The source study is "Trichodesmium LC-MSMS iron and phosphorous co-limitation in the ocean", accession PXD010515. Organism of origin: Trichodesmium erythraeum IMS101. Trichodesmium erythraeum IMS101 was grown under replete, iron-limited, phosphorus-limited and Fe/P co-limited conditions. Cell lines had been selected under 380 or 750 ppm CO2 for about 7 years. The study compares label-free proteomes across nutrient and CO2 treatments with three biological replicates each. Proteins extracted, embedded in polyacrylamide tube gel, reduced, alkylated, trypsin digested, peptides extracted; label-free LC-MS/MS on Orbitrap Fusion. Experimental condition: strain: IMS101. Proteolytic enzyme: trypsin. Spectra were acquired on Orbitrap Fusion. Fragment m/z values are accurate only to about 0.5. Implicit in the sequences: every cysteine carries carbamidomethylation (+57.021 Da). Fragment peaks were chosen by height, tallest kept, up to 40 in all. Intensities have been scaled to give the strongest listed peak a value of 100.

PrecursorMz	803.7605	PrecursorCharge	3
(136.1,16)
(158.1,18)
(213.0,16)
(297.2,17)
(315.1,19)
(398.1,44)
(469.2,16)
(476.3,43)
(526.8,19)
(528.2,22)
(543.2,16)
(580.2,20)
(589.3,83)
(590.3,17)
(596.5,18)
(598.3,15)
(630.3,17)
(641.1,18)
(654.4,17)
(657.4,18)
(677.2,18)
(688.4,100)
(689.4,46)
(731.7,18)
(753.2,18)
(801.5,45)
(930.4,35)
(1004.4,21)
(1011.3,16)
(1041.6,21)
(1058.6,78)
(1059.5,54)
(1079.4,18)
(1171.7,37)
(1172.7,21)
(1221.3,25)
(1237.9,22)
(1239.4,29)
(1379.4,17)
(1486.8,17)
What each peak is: 688.4 y6; 589.3 y5; 1058.6 y9; 1059.5 y9 isotope; 689.4 y6 isotope; 801.5 y7; 398.1 b3; 476.3 y4; 1171.7 y10; 930.4 y8; 1041.6 y9-NH3; 1172.7 y10 isotope; 158.1 y1-NH3; 590.3 y5 isotope; 469.2 b4; 136.1 immonium Y
Putative IDs:
- AYYAIENVENAIQEIVLTSLR (fairly confident)
Modified residues: none
Formula: C108H173N27O35
Precursor mass error: +0.4 ppm
Matched intensity: 60%
Bond coverage: 9 of 20
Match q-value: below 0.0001
Protein match: SPFH domain, Band 7 family protein (Tery_4181, Q10X38)
Residues: 99-119
Organism: Trichodesmium erythraeum
Observed mass: 2408.260 Da
Order not shown by the fragments: A1-Y3, I5-A11, T18-R21